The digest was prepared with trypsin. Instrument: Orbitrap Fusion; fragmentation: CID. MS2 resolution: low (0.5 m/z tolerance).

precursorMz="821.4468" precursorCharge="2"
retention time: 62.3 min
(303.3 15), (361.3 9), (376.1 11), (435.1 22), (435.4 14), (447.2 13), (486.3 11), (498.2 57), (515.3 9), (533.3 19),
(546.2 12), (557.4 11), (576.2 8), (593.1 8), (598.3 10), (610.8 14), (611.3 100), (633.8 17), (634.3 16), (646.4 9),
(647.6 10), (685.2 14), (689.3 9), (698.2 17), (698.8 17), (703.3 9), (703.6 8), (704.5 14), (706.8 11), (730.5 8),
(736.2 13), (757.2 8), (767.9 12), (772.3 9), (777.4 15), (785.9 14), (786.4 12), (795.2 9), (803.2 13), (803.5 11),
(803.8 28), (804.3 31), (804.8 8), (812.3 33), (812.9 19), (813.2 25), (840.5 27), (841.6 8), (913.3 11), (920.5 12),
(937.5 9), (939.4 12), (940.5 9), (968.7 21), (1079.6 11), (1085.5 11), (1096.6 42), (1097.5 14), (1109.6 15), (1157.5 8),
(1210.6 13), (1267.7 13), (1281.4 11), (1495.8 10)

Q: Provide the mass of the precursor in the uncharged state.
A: Take the m/z, subtract 1.00728, multiply what remains by 2, and you get 1640.879 Da.

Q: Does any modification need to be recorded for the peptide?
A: No modifications to list.

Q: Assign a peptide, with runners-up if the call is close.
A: FVEAVQQHGLTATLK (prob. 99%)

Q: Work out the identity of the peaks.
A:
361.3 → y3
533.3 → y5
703.3 → y7
840.5 → y8
968.7 → y9
1096.6 → y10
598.3 → y11++
633.8 → y12++
376.1 → b3
447.2 → b4
546.2 → b5
939.4 → b8
1109.6 → b10
1210.6 → b11
1495.8 → b14
1079.6 → y10-NH3
646.4 → y6 or a6
812.3 → precursor-H2O++
841.6 → y8 isotope
940.5 → b8 isotope
1097.5 → y10 isotope

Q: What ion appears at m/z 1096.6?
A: The peak at m/z 1096.6 belongs to y10, i.e. the last 10 residues (QQHGLTATLK), charge 1+.

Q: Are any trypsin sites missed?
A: No missed sites.

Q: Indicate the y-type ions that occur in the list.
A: y3, y5, y7, y8, y9, y10, y11 and y12.